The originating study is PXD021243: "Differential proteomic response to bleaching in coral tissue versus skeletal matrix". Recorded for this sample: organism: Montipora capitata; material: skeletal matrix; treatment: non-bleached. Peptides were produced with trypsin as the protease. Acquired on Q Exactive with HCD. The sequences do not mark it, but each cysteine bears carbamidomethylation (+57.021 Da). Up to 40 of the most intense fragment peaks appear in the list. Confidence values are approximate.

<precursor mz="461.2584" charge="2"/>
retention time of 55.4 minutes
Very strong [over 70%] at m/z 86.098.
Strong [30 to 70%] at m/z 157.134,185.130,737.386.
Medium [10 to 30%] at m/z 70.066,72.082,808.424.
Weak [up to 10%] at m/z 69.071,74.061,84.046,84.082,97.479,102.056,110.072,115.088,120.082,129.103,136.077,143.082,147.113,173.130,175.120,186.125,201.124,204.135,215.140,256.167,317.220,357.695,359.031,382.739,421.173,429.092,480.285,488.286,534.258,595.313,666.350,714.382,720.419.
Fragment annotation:
84.08 Imm-K-NH3
86.10 Imm-L/I
115.09 AA-CO internal
129.10 y1-H2O
136.08 Imm-Y
143.08 AA internal
147.11 y1
157.13 a2
185.13 b2
186.13 y2-H2O
204.14 y2
256.17 b3
317.22 y3
421.17 AADY internal
480.29 y4
595.31 y5
666.35 y6
737.39 y7
808.42 y8
Interpretation: IAAADYIGK (prob. 99%)
Modified residues: none; Calculated mass: 920.4967 Da; Precursor error: +6.0 ppm; Intensity explained: 80%; Bond coverage: 8 of 8